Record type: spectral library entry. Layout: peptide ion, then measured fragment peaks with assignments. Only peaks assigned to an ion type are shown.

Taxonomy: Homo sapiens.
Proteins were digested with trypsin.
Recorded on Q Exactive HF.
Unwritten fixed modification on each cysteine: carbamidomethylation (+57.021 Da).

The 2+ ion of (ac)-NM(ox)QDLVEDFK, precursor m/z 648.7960
[120.081,58] [imm F]
[129.067,19] [a1+]
[129.103,100] [y1-H2O+]
[130.087,35] [y1-NH3+]
[147.114,58] [y1+]
[240.100,8] [b2-CH4SO+]
[286.087,21] [b2-H2O+]
[294.183,55] [y2+]
[344.146,9] [int(VED)]
[357.179,8] [int(QDL)]
[409.211,22] [y3+]
[520.243,12] [y4-H2O+]
[538.253,34] [y4+]
[637.320,31] [y5+]
[750.410,23] [y6+]
[865.432,36] [y7+]
[975.486,9] [y8-H2O+]
[976.470,28] [y8-NH3+]
[993.497,21] [y8+]
Match probability: 90%

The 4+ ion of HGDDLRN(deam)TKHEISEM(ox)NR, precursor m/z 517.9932
[110.072,100] [imm H]
[158.093,5] [y1-NH3+]
[175.120,39] [y1+]
[195.090,9] [b2+]
[267.110,5] [int(HE)]
[310.116,8] [b3+]
[367.211,20] [int(TKH)]
[372.201,5] [y3-CH4SO+]
[425.144,58] [b4+]
[435.540,10] [b11+++]
[436.202,5] [y3+]
[473.236,7] [b12+++]
[484.238,7] [y8-CH4SO++]
[501.995,8] [parent-CH4SO++++]
[502.246,11] [b13+++]
[510.749,6] [b9-H2O++]
[516.235,6] [y8++]
[519.754,10] [b9++]
[548.945,14] [y13+++]
[565.242,4] [y4+]
[579.281,9] [b10-H2O++]
[588.277,36] [y5-CH4SO+]
[644.639,4] [y16+++]
[652.276,26] [y5+]
[652.806,5] [b11++]
[701.362,21] [y6-CH4SO+]
[765.360,13] [y6+]
[830.405,16] [y7-CH4SO+]
[894.405,9] [y7+]
Match probability: 90%